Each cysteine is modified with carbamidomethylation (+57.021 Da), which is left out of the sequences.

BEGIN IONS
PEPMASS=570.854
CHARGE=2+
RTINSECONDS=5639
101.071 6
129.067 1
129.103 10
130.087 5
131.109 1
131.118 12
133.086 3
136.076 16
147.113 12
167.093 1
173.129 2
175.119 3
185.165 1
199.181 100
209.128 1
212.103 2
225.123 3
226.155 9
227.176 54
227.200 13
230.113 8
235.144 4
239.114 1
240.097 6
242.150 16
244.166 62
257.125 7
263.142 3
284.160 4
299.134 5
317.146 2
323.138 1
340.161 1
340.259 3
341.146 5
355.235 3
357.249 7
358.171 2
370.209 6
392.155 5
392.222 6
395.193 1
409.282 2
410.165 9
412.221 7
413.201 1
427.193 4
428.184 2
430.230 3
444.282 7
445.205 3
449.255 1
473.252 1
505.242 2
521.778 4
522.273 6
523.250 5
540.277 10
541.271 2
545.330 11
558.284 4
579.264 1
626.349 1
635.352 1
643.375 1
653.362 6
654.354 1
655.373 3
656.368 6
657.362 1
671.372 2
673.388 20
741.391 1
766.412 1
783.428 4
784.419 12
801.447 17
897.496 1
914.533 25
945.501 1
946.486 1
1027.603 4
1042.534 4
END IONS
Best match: LLLQQTSLPK (99%)
Modified residues: none
Theoretical neutral mass: 1139.6914 Da
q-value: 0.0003
From protein: Alpha-2-macroglobulin (A2M, A0A8C0PDB0)
Protein positions: 1299-1308
Protein's organism: Canis lupus
Measured neutral mass: 1139.693 Da
Order not fixed by the main ion series: none
Ion assignments:
- a(2), 199.181
- y(2), 244.166
- b(2), 227.176
- y(8), 914.533
- y(6), 673.388
- y(7), 801.447
- int LQ, 242.150
- y(1), 147.113
- y(7)-NH3, 784.419
- y(5), 545.330
- y(1)-H2O, 129.103
- y(2)-H2O, 226.155
- int QT, 230.113
- y(4), 444.282
- y(3), 357.249
- int QQ, 257.125
- y(7)-H2O²⁺, 392.222
- immonium Q, 101.071
- y(6)-NH3, 656.368
- int LQQ, 370.209
- y(1)-NH3, 130.087
- int QTS-H2O, 299.134
- y(6)-H2O, 655.373
- int LLQ, 355.235
- b(3), 340.259
- int QTSL, 430.230
- int QQTS, 445.205
- int QT-H2O, 212.103
- int QTS, 317.146
- int QQT, 358.171
- int QQT-H2O, 340.161
- y(8)-NH3, 897.496
- y(8)-NH3²⁺, 449.255

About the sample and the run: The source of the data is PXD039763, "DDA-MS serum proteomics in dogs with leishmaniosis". Sample from Canis lupus familiaris. The digesting enzyme was trypsin. What were the spectra measured on? Q Exactive.